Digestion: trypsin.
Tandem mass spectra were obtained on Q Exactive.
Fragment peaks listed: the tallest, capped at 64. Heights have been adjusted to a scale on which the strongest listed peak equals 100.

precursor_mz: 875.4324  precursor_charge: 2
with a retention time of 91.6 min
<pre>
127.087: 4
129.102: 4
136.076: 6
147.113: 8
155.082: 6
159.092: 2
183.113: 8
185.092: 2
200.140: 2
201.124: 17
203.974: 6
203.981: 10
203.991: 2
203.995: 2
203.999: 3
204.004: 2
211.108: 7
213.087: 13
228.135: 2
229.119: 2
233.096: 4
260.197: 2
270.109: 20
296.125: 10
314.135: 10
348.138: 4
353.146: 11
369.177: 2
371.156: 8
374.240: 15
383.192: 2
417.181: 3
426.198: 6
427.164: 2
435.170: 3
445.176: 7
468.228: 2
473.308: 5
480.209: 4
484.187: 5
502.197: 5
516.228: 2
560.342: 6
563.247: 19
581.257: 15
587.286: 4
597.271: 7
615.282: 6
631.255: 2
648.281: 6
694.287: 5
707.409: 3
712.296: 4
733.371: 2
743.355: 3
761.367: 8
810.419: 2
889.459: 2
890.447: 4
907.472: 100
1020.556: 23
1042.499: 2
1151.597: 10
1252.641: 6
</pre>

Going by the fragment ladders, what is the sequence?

Neutral mass 1748.850 Da (precursor m/z 875.4324, 2+).

y ladder from the C-terminus, baseline water + proton = 19.018:
y1 147.113: +128.095 = K
y2 260.197: +113.084 = L/I
y3 374.240: +114.043 = N
y4 473.308: +99.068 = V
y5 560.342: +87.034 = S
y6 707.409: +147.067 = F
y7 810.419: +103.010 = C
y8 907.472: +97.053 = P
y9 1020.556: +113.084 = L/I
y10 1151.597: +131.041 = M
y11 1252.641: +101.044 = T
Remaining mass between the last y ion and MH+: 497.22 = a gap that this step does not resolve

b ladder from the N-terminus, baseline proton = 1.007:
b2 229.119: +228.112 = a gap consistent with D + L/I, or E + V, or M + P
b4 383.192: +154.073 = a gap consistent with G + P

Joining the ladders at b 383.192 and y 1252.641: 115.03 = D

These singly charged ions give only part of the sequence: [228.112][154.073]DTMLPCFSVNLK. Read L as L or I.

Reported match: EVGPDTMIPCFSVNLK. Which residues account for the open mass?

- EV: calculated 228.111, observed 228.112
- GP: calculated 154.074, observed 154.073
Total: 1748.848 Da calculated, 1748.850 Da from the precursor.

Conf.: secure, 99%
Peak labels: 147.113 -> y1 +K; 260.197 -> y2 +L; 374.240 -> y3 +N; 473.308 -> y4 +V; 560.342 -> y5 +S; 707.409 -> y6 +F; 810.419 -> y7 +C; 907.472 -> y8 +P; 1020.556 -> y9 +I; 1151.597 -> y10 +M; 1252.641 -> y11 +T; 229.119 -> b2 +EV; 383.192 -> b4 +GP; 129.102 -> y1-H2O; 889.459 -> y8-H2O; 890.447 -> y8-NH3; 211.108 -> b2-H2O; 480.209 -> b5-H2O; 581.257 -> b6-H2O; 712.296 -> b7-H2O; 201.124 -> a2; 127.087 -> int. GP-CO; 155.082 -> int. GP; 185.092 -> int. PD-CO; 200.140 -> int. NL-CO; 213.087 -> int. PD; 228.135 -> int. NL; 233.096 -> int. TM; 270.109 -> int. GPD; 296.125 -> int. PDT-H2O; 314.135 -> int. PDT; 348.138 -> int. PCF; 369.177 -> int. VGPD; 371.156 -> int. GPDT; 435.170 -> int. PCFS; 445.176 -> int. PDTM; 648.281 -> int. PCFSVN